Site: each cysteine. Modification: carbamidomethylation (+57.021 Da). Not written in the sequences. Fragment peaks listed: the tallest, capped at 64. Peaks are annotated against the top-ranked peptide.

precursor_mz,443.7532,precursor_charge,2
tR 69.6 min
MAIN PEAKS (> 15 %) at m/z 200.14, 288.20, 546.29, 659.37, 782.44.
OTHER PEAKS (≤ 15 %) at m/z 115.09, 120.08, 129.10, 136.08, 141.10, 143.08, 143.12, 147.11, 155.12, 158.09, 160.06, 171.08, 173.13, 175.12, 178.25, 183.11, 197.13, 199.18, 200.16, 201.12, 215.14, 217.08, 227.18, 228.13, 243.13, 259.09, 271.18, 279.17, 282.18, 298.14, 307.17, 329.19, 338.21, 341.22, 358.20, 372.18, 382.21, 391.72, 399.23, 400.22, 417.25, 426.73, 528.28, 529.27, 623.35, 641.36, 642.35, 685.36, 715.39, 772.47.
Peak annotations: 175.12 = y1, 288.20 = y2, 417.25 = y3, 546.29 = y4, 659.37 = y5, 228.13 = b2, 341.22 = b3, 158.09 = y1-17, 271.18 = y2-17, 399.23 = y3-18, 400.22 = y3-17, 528.28 = y4-18, 529.27 = y4-17, 641.36 = y5-18, 642.35 = y5-17, 200.14 = a2, 199.18 = internal II-28, 215.14 = internal IE-28, 227.18 = internal II, 243.13 = internal IE, 259.09 = internal EE, 372.18 = internal IEE
Candidate peptides:
* NIIEELR (99%)
Monoisotopic mass: 885.4920 Da
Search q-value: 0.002
Precursor neutral mass: 885.492 Da
Peptide ends: one end was not made by the enzyme
Order not fixed by the main ion series: N1-I2

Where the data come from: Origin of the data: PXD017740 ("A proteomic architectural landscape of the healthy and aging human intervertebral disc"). Derived from Homo sapiens. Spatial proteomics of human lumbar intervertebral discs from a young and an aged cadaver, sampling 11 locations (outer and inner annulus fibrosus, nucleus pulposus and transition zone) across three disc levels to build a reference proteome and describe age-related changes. The sample: material: intervertebral disc; extract: 4M guanidine hydrochloride extract, tryptic peptides; fraction: high pH reversed-phase fraction 2. The protease used was trypsin. Measured on Orbitrap Fusion Lumos (HCD).